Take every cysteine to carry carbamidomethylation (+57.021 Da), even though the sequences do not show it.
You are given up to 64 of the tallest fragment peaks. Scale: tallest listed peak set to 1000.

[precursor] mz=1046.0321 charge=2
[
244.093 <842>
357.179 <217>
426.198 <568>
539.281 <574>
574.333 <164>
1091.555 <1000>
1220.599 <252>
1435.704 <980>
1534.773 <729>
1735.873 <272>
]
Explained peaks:
y6: 574.333
y10: 1091.555
y11: 1220.599
y13: 1435.704
y14: 1534.773
b2: 244.093
b3: 357.179
b4-H2O: 426.198
b5-H2O: 539.281
Top hit: DQISIVSQEPCLFAGTIGR
Estimated confidence: good
Next best: none found
Modified residues: only the fixed ones
Error: +1.4 ppm
Intensity explained: 95%
Bonds covered: 7 of 18
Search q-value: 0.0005
Residues whose order the peaks leave open: D1-Q2, S4-I5, S7-Q8, P10-F13, A14-R19

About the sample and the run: The sample: organism: Thalassiosira pseudonana; strain: CCMP1335; material: whole cells; treatment: cobalt added (no zinc); time: log phase; medium: EDTA-buffered trace metal seawater medium. The proteins were cleaved with trypsin. Which instrument? Q Exactive.